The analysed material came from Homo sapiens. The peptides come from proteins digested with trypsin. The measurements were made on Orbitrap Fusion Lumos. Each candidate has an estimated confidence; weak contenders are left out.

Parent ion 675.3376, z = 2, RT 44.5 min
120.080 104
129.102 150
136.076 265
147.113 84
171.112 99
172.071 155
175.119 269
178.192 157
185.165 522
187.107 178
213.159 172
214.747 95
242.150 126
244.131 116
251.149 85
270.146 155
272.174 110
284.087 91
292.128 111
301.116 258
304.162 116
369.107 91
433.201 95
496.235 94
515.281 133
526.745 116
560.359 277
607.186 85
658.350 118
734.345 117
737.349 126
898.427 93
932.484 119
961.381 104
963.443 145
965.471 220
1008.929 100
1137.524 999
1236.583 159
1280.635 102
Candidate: IVGDYQQLEER (very strong)
Calculated mass: 1348.6623 Da | Share of listed intensity explained: 46% | Bond coverage: 6 of 10 | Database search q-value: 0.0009 | Taxon: Homo sapiens | Measured neutral mass: 1348.661 Da | Order not fixed by the main ion series: G3-D4, Y5-L8
Matched peaks: 136.08 = imm(Y); 175.12 = y1; 185.17 = a2; 213.16 = b2; 242.15 = int QL; 292.13 = int YQ; 304.16 = y2; 433.20 = y3; 965.47 = y7; 1137.52 = y9; 1236.58 = y10